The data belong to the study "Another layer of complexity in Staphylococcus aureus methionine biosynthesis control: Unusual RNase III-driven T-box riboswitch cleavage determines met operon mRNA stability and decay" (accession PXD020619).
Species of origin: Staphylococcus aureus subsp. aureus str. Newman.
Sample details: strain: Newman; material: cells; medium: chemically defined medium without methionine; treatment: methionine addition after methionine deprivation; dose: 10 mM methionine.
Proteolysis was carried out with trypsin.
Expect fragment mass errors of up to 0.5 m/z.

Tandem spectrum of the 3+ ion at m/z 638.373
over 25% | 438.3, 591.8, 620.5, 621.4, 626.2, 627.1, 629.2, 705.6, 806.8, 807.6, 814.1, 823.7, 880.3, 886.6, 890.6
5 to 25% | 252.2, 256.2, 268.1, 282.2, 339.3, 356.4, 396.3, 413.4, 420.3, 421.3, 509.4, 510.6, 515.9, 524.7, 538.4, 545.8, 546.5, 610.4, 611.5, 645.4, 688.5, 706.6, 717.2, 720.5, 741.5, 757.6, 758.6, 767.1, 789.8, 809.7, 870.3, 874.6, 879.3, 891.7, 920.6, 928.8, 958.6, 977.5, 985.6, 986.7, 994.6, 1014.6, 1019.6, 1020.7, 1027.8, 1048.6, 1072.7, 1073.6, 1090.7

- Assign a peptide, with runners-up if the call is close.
  R[Label:13C(6)15N(4)]EGYELQVSK[Label:13C(6)15N(2)]PQVIIK[Label:13C(6)15N(2)]
Estimated confidence: 99%
Also possible: none

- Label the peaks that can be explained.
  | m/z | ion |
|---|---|
| 705.6 | y6 |
| 928.8 | y8 |
| 1027.8 | y9 |
| 809.7 | y14++ |
| 645.4 | b5 |
| 886.6 | b7 |
| 985.6 | b8 |
| 1072.7 | b9 |
| 767.1 | b13++ |
| 880.3 | b15++ |
| 688.5 | y6-NH3 |
| 626.2 | y11-H2O++ |
| 823.7 | b14++ or y7-H2O |
| 706.6 | y6 isotope |
| 986.7 | b8 isotope |
| 1073.6 | b9 isotope |

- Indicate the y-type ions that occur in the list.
  y6, y8, y9 and y14.